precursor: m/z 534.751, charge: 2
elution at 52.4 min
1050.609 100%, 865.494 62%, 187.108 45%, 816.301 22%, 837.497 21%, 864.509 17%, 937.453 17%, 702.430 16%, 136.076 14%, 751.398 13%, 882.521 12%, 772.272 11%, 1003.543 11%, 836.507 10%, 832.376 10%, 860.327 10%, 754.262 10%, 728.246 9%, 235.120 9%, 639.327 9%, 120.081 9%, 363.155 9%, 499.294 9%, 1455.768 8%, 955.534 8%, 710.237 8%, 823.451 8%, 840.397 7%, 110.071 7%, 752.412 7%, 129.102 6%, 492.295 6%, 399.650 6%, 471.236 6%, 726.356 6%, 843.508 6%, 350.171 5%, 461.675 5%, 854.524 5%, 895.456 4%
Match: MPNSPAPHFA (confidence 0.90)
Formula: C48H69N13O13S
Calculated monoisotopic mass: 1067.4859 Da
Matched intensity: 13%
Backbone bonds with an ion: 6 of 9
From protein: Beta/gamma crystallin domain-containing protein 1 (CRYBG1, Q9Y4K1)
Observed mass: 1067.487 Da
Fragment assignments:
1050.609 100% unassigned, 865.494 62% unassigned, 187.108 45% unassigned, 816.301 22% unassigned, 837.497 21% unassigned, 864.509 17% unassigned, 937.453 17% y9, 702.430 16% unassigned, 136.076 14% unassigned, 751.398 13% unassigned, 882.521 12% unassigned, 772.272 11% unassigned, 1003.543 11% unassigned, 836.507 10% unassigned, 832.376 10% b8, 860.327 10% unassigned, 754.262 10% unassigned, 728.246 9% unassigned, 235.120 9% unassigned, 639.327 9% y6, 120.081 9% F immonium, 363.155 9% unassigned, 499.294 9% unassigned, 1455.768 8% unassigned, 955.534 8% unassigned, 710.237 8% unassigned, 823.451 8% unassigned, 840.397 7% y8, 110.071 7% H immonium, 752.412 7% unassigned, 129.102 6% unassigned, 492.295 6% unassigned, 399.650 6% unassigned, 471.236 6% y4, 726.356 6% y7, 843.508 6% unassigned, 350.171 5% unassigned, 461.675 5% unassigned, 854.524 5% unassigned, 895.456 4% unassigned

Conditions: Sampled organism(s): Homo sapiens. Conditions of this sample: material: primary tumor tissue (colon); clinical group: colorectal adenocarcinoma; extract: HLA class I peptides (W6/32 immunoprecipitation). No protease was used to prepare these peptides. Spectrometer: Orbitrap Ascend.